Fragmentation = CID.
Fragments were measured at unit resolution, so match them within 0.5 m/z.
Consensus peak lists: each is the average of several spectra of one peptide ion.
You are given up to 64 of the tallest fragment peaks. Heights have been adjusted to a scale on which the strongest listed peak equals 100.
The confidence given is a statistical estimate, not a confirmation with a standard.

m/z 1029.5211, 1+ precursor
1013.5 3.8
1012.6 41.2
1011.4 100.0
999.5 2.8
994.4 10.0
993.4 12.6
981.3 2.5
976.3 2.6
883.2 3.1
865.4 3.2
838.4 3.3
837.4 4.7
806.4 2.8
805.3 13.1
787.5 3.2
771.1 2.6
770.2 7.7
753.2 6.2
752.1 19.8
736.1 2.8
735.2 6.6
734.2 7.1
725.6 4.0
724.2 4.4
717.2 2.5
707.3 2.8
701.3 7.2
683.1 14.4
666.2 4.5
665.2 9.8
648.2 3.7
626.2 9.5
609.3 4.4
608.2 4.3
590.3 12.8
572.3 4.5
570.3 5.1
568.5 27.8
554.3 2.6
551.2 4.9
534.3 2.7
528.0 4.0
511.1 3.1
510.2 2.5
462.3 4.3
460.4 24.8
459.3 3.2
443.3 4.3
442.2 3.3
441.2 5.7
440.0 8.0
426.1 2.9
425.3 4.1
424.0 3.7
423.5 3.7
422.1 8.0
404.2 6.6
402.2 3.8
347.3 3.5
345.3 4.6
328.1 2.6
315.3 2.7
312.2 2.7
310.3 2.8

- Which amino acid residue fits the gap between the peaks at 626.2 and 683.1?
  The interval measures 56.9 and matches glycine (G), residue mass 57.0.

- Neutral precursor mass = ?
  That works out to 1028.514 Da: (m/z − 1.00728) × 1.

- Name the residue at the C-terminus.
  It is lysine (K).

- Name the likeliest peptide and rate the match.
  Q(-17.03)LSQEGGSLK [firm, 99%]

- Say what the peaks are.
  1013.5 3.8 ?
1012.6 41.2 ?
1011.4 100.0 parent-H2O
999.5 2.8 ?
994.4 10.0 ?
993.4 12.6 ?
981.3 2.5 ?
976.3 2.6 ?
883.2 3.1 ?
865.4 3.2 ?
838.4 3.3 ?
837.4 4.7 ?
806.4 2.8 y8+i
805.3 13.1 y8
787.5 3.2 ?
771.1 2.6 ?
770.2 7.7 ?
753.2 6.2 b8-H2O+i
752.1 19.8 b8-H2O
736.1 2.8 ?
735.2 6.6 ?
734.2 7.1 ?
725.6 4.0 ?
724.2 4.4 ?
717.2 2.5 ?
707.3 2.8 ?
701.3 7.2 ?
683.1 14.4 b7
666.2 4.5 b7-H2O+i
665.2 9.8 b7-H2O
648.2 3.7 ?
626.2 9.5 b6
609.3 4.4 ?
608.2 4.3 ?
590.3 12.8 y6
572.3 4.5 ?
570.3 5.1 ?
568.5 27.8 ?
554.3 2.6 ?
551.2 4.9 ?
534.3 2.7 ?
528.0 4.0 ?
511.1 3.1 ?
510.2 2.5 ?
462.3 4.3 ?
460.4 24.8 ?
459.3 3.2 ?
443.3 4.3 ?
442.2 3.3 ?
441.2 5.7 ?
440.0 8.0 ?
426.1 2.9 ?
425.3 4.1 ?
424.0 3.7 ?
423.5 3.7 ?
422.1 8.0 ?
404.2 6.6 ?
402.2 3.8 ?
347.3 3.5 ?
345.3 4.6 ?
328.1 2.6 ?
315.3 2.7 ?
312.2 2.7 ?
310.3 2.8 ?

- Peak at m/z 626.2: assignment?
  The ion b6 gives the peak at m/z 626.2; it corresponds to the first 6 residues (QLSQEG), charge 1+.